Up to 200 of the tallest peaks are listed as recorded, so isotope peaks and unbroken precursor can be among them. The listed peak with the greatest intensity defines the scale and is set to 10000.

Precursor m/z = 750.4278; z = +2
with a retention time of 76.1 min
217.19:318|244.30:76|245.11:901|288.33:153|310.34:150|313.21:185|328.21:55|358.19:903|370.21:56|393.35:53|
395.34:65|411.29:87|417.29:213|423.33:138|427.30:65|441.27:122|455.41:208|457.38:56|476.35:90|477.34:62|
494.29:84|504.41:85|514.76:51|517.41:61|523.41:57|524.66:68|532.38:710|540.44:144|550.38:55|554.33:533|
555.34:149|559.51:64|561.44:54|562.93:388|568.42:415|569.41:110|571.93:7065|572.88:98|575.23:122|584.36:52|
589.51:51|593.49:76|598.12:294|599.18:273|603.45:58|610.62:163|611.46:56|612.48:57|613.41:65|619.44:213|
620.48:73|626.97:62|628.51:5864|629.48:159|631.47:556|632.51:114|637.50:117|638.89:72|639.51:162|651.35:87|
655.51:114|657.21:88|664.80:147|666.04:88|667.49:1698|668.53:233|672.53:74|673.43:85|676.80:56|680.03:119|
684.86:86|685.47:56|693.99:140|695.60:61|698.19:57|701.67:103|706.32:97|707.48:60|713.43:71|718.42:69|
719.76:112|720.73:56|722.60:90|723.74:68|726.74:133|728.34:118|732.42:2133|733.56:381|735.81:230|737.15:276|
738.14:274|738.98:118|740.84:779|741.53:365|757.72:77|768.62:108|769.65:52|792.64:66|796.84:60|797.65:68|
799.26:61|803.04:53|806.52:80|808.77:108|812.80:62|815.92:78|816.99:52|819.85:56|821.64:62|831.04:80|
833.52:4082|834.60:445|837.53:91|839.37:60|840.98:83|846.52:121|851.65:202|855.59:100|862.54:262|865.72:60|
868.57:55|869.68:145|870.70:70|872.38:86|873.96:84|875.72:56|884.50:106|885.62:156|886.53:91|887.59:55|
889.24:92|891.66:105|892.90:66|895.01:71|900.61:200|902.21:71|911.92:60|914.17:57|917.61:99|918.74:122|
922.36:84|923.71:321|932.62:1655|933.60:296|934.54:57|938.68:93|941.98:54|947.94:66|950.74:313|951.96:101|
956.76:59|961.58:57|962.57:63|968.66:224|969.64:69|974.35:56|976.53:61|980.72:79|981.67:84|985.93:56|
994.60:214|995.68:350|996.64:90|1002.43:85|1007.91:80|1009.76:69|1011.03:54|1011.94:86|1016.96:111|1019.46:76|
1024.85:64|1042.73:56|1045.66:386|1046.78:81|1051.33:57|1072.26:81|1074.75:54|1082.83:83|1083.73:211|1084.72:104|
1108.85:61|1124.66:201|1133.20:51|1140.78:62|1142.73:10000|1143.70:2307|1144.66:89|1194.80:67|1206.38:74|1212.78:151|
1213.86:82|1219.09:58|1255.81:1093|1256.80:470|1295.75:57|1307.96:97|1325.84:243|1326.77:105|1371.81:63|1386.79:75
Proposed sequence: IMLPLVTTVDEIR
Posterior probability: 99%
Alternative assignments: nothing close
Precursor error: -1.2 ppm; Share of listed intensity explained: 73%; Cleavages seen: 10 of 12; Source protein: Phosphoenolpyruvate-protein phosphotransferase (SAMN02745229_00590, A0A1M5TQV7); Location: 385-397; Precursor neutral mass: 1498.841 Da; Stretches of unproven order: I1-M2, E11-I12
Ions assigned: 217.19 a2 | 245.11 b2 | 358.19 b3 | 417.29 y3 | 455.41 b4 | 532.38 y4 | 562.93 y10-H2O^2+ | 568.42 b5 | 569.41 b5 isotope | 571.93 y10^2+ | 619.44 y11-H2O^2+ | 628.51 y11^2+ | 631.47 y5 | 632.51 y5 isotope | 667.49 b6 | 668.53 b6 isotope | 732.42 y6 | 733.56 y6 isotope | 741.53 prec-H2O^2+ | 833.52 y7 | 834.60 y7 isotope | 851.65 b8-H2O | 932.62 y8 | 933.60 y8 isotope | 950.74 b9-H2O | 968.66 b9 | 969.64 b9 isotope | 1045.66 y9 | 1046.78 y9 isotope | 1083.73 b10 | 1084.72 b10 isotope | 1124.66 y10-H2O | 1142.73 y10 | 1143.70 y10 isotope | 1255.81 y11 | 1256.80 y11 isotope | 1325.84 b12 | 1326.77 b12 isotope

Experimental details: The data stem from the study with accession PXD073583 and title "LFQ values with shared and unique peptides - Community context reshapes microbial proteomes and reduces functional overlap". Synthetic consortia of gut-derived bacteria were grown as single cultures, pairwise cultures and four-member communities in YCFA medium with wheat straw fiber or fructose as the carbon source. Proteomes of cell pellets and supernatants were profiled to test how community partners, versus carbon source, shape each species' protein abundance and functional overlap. Sample conditions: medium: YCFA medium. The proteins were cleaved with trypsin. The fragments were produced by CID. Fragment tolerance: 0.5 m/z.